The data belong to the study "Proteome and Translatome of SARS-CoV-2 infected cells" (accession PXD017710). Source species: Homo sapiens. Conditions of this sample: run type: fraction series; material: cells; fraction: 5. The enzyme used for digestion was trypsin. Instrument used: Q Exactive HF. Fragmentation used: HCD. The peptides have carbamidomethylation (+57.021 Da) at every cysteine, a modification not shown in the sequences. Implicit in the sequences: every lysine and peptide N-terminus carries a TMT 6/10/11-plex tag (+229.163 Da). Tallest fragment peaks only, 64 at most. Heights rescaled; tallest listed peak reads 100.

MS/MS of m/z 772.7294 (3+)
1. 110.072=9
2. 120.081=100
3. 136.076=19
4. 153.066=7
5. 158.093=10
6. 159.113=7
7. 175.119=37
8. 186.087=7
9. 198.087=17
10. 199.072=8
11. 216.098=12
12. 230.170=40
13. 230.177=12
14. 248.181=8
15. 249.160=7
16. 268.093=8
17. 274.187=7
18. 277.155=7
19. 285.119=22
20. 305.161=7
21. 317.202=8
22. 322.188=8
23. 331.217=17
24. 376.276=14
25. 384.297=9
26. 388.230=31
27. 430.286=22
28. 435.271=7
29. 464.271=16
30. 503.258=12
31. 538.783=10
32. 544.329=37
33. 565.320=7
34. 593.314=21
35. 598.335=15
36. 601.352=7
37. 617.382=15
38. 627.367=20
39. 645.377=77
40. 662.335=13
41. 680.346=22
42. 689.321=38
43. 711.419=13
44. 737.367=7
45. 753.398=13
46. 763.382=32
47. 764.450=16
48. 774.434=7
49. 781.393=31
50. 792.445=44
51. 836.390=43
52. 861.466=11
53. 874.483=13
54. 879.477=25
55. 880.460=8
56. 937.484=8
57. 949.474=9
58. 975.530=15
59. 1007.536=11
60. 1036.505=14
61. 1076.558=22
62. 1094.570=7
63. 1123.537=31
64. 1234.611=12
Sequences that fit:
1. TVNTFSQSVSSLFGEDNVR, confident
Chemical formula: C97[13C]4H159N26[15N]O35
Intensity explained: 63%
Cleavages seen: 17 of 18
From protein: BRI3-binding protein (BRI3BP, Q8WY22)
Protein positions: 49-67
What each peak is: 120.08 immonium F; 645.38 b4; 792.45 b5; 836.39 y7; 230.17 intact tag; 689.32 y6; 544.33 b3; 175.12 y1; 1123.54 y10; 388.23 y3; 879.48 b6; 430.29 b2; 1076.56 b8-H2O; 627.37 b4-H2O; 331.22 b1; 198.09 internal NT-H2O; 764.45 a5; 617.38 a4; 1036.51 y9; 216.10 internal NT; 503.26 y4; 861.47 b6-H2O; 1007.54 b7; 158.09 y1-NH3; 949.47 y8; 774.43 b5-H2O; 1094.57 b8; 274.19 y2